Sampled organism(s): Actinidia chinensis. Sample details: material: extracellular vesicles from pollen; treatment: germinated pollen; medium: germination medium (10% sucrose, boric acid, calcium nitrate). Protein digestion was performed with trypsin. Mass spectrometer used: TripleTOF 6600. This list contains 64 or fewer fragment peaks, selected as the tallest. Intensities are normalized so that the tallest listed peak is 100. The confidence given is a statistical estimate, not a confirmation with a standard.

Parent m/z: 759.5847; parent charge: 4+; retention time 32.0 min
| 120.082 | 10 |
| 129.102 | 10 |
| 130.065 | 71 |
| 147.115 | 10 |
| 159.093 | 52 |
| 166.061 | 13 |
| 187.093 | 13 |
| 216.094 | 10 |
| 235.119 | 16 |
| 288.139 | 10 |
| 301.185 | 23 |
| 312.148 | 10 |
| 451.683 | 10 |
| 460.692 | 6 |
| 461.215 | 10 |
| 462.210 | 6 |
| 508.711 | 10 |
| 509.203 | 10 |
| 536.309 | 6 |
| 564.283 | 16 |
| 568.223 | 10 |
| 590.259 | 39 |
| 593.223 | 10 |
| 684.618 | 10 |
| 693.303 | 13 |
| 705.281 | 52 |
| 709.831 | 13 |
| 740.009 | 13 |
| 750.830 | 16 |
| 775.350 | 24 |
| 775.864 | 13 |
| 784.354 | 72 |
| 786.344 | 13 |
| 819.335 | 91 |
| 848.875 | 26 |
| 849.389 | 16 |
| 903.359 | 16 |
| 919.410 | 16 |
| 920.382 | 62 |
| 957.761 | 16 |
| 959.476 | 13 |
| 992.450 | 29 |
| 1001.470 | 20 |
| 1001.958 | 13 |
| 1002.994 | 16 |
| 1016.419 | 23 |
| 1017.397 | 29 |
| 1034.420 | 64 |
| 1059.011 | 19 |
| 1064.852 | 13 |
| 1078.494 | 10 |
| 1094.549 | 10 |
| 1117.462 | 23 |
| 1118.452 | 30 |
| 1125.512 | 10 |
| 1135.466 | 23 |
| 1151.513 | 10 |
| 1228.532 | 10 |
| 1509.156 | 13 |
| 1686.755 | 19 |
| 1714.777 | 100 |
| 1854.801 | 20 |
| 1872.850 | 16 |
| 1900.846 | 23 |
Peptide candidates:
1. ESLPHPDDRVEYEFWTNTNDEC(cam)GPK	0.99
Calculated monoisotopic mass: 3034.3039 Da
Intensity explained: 68%
Backbone bonds with an ion: 12 of 24
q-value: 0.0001
Species: Actinidia chinensis
Explained peaks:
120.082 → imm(F)
129.102 → y1-H2O
147.115 → y1
159.093 → imm(W)
235.119 → internal PH
301.185 → y3
451.683 → y8-H2O++
460.692 → y8++
461.215 → y4
508.711 → y9-H2O++
509.203 → y9-NH3++
564.283 → b5
590.259 → y5
705.281 → y6
775.350 → b13-H2O++
784.354 → b13++
819.335 → y7
848.875 → b14-H2O++
849.389 → b14-NH3++
903.359 → y8-NH3
920.382 → y8
992.450 → b16-H2O++
1001.470 → b16++
1016.419 → y9-H2O
1017.397 → y9-NH3
1034.420 → y9
1117.462 → y10-H2O
1118.452 → y10-NH3
1135.466 → y10
1714.777 → b14
1872.850 → a15
1900.846 → b15